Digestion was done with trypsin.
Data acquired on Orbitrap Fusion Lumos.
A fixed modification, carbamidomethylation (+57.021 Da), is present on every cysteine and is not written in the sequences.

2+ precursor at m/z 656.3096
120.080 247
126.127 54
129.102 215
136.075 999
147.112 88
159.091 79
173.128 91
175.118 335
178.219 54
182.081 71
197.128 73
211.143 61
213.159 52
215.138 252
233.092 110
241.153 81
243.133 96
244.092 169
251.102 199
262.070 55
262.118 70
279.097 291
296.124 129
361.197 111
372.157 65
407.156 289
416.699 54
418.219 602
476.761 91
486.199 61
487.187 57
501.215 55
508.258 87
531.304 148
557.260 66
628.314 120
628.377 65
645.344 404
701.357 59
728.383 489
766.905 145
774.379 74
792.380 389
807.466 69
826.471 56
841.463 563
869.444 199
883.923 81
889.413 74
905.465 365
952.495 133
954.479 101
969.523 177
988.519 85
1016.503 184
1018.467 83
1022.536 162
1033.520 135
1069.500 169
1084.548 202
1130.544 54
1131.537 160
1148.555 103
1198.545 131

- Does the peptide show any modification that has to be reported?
  Yes, the peptide carries oxidation on M5.

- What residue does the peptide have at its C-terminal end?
  Arginine (R).

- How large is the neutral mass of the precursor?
  1310.605 Da, the result of (m/z minus 1.00728) times 2.

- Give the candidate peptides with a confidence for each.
  YDQLM[Oxidation]NLGWR
Certainty: 0.99

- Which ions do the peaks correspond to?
  - imm. Y, 136.075
- imm. W, 159.091
- y1+, 175.118
- int DQ, 244.092
- a2+, 251.102
- b2+, 279.097
- y2+, 361.197
- b3+, 407.156
- y3+, 418.219
- y4+, 531.304
- y5-NH3+, 628.314
- y5+, 645.344
- y6-CH4SO+, 728.383
- y6+, 792.380
- y7-CH4SO+, 841.463
- y7+, 905.465
- y8-CH4SO+, 969.523
- y8-NH3+, 1016.503
- y8+, 1033.520
- y9-CH4SO+, 1084.548
- y9-H2O+, 1130.544
- y9+, 1148.555

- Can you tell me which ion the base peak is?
  The signal at m/z 136.075 corresponds to imm. Y, namely the immonium ion of tyrosine.

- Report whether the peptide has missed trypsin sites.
  Zero missed sites.